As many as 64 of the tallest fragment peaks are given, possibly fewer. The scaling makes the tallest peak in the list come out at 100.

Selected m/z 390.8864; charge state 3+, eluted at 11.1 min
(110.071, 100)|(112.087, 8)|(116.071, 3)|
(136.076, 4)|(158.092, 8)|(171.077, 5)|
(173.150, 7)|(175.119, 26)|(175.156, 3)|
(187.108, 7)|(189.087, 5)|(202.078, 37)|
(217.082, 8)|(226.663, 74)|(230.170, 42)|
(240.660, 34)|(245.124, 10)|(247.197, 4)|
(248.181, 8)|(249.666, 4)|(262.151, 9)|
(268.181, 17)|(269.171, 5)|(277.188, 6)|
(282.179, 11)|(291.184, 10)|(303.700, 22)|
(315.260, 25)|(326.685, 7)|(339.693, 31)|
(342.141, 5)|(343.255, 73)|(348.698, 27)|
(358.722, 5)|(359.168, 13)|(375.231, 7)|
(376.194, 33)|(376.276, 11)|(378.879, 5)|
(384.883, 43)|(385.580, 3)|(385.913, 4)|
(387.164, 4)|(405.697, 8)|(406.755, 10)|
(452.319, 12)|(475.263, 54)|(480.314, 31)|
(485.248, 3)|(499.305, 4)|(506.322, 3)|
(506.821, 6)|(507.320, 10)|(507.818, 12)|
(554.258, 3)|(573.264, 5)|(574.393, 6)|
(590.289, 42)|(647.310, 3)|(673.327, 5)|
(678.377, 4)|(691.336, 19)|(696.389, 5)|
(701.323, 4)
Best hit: [TMT6plex]-LHTDVNSR
Probability: 99%
Elemental formula: C46[13C]4H84N15[15N]O16; Mass error: +1.5 ppm; Explained intensity: 69%; Bonds covered: 7 of 7; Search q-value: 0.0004; Residues whose order the peaks leave open: none
Labelled peaks:
110.07	immonium H
112.09	immonium R-NH3
158.09	y1-NH3
175.12	y1
189.09	int TD-CO
217.08	int TD
230.17	intact tag
240.66	b2^2
245.12	y2-NH3
262.15	y2
282.18	b3-H2O^2
291.18	b3^2
315.26	a1
339.69	b4-H2O^2
343.26	b1
348.70	b4^2
359.17	y3-NH3
376.19	y3
384.88	precursor-H2O^3
405.70	y7-H2O^2
452.32	a2
475.26	y4
480.31	b2
573.26	y5-NH3
590.29	y5
673.33	y6-H2O
678.38	b4-H2O
691.34	y6
696.39	b4

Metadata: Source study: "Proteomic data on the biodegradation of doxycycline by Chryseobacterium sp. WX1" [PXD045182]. This one is from Chryseobacterium sp. P567. Sample details: strain: WX1; material: cells; time: 24 h; medium: doxycycline degradation medium. The digest was prepared with trypsin. The spectra come from Orbitrap Exploris 480, and fragmentation was by HCD.